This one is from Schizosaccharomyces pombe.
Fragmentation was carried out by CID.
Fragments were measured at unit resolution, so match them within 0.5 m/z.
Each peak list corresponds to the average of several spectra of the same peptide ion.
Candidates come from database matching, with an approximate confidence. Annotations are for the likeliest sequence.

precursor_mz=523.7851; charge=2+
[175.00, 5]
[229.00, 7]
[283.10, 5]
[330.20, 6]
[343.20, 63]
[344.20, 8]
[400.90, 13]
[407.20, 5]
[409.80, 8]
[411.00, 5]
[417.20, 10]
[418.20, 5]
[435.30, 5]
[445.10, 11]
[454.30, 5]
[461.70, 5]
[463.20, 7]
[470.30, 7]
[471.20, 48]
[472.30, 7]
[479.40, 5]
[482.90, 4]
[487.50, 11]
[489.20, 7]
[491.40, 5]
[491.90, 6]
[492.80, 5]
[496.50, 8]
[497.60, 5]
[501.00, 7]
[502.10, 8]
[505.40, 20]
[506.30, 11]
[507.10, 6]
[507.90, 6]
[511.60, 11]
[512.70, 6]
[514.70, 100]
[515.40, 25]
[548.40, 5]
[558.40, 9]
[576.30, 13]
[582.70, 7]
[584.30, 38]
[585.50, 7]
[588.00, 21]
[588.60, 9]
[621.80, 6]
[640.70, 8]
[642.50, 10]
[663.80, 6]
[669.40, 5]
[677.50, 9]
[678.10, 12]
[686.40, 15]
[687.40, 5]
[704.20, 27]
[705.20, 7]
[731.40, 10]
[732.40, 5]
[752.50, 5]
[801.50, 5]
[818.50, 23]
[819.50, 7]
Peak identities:
343.20 → y3+
471.20 → y4+
584.30 → y5+
731.40 → y6+
818.50 → y7+
409.80 → y7++
463.20 → b4+
576.30 → b5+
704.20 → b6+
454.30 → y4-NH3+
400.90 → y7-H2O++
445.10 → b4-H2O+
686.40 → b6-H2O+
514.70 → parent-H2O++
472.30 → y4+ isotope
705.20 → b6+ isotope
732.40 → y6+ isotope
819.50 → y7+ isotope
Proposed peptide: LDSFLQPAR (prob. 99%)
Formula: C47H75N13O14 | Calculated mass: 1045.5556 Da | Share of listed intensity explained: 53% | Cleavages seen: 5 of 8 | Protein's organism: Schizosaccharomyces pombe | Residues whose order the peaks leave open: L1-D2, P7-R9